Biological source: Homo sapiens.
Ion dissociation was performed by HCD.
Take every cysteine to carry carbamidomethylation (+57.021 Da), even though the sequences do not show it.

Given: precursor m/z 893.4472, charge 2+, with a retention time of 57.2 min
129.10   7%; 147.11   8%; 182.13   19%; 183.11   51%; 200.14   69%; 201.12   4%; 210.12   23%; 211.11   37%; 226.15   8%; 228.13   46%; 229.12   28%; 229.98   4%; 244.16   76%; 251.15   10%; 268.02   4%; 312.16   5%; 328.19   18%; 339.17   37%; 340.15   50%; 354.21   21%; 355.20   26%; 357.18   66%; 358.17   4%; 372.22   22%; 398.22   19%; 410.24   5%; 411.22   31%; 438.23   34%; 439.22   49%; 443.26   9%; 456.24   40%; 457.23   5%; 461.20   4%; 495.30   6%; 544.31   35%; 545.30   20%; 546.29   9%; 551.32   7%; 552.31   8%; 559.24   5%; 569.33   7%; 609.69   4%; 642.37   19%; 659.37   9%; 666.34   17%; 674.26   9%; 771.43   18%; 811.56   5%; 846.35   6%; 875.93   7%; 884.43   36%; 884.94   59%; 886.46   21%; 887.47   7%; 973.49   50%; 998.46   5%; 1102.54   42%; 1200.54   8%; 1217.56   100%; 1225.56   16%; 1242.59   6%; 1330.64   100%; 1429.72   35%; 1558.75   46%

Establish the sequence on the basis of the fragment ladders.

Precursor at m/z 893.4472 and 2+, hence neutral mass 1784.880 Da.

y ladder, starting at 19.018 for water plus a proton, read from the C-terminus:
y1 147.11: +128.09 = K
y2 244.16: +97.05 = P
y3 372.22: +128.06 = Q
y4 443.26: +71.04 = A
y5 544.31: +101.05 = T
y7 771.43: +227.12 = tentatively A + R, or L/I + N, or Q + V, order unknown
y8 886.46: +115.03 = D
y9 973.49: +87.03 = S
y10 1102.54: +129.05 = E
y11 1217.56: +115.02 = D
y12 1330.64: +113.08 = L/I
y13 1429.72: +99.08 = V
y14 1558.75: +129.03 = E
From the last y ion up to MH+: 227.14 = tentatively A + R, or L/I + N, or Q + V, order unknown

The b series goes from the N-terminus, and its starting value is a proton (1.007):
b2 228.13: +227.12 = tentatively A + R, or L/I + N, or Q + V, order unknown
b3 357.18: +129.05 = E
b4 456.24: +99.06 = V
b5 569.33: +113.09 = L/I
b? 1242.59: +673.26 = residues not identified by this step

That gives [227.12 Da]EVLDESD[227.12 Da]TAQPK; these steps do not settle the rest. Mass does not tell L from I, so L stands for either.

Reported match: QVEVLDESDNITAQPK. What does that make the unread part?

227.12: QV, 227.127 by calculation
227.12: NI, 227.127 by calculation
The whole peptide comes to 1784.879 Da, against 1784.880 measured.

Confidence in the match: 99%
Annotation: 129.10 y1-H2O; 147.11 y1; 200.14 a2; 201.12 internal-VE-CO; 210.12 b2-H2O; 211.11 b2-NH3; 226.15 y2-H2O; 228.13 b2; 229.12 internal-VE; 244.16 y2; 328.19 internal-VEV; 339.17 b3-H2O; 340.15 b3-NH3; 354.21 y3-H2O; 355.20 y3-NH3; 357.18 b3; 372.22 y3; 438.23 b4-H2O; 439.22 b4-NH3; 443.26 y4; 456.24 b4; 544.31 y5; 551.32 b5-H2O; 552.31 b5-NH3; 569.33 b5; 666.34 b6-H2O; 771.43 y7; 884.43 precursor-H2O²⁺; 884.94 precursor-NH3²⁺; 886.46 y8; 973.49 y9; 1102.54 y10; 1200.54 y11-NH3; 1217.56 y11; 1225.56 b11-NH3; 1242.59 b11; 1330.64 y12; 1429.72 y13; 1558.75 y14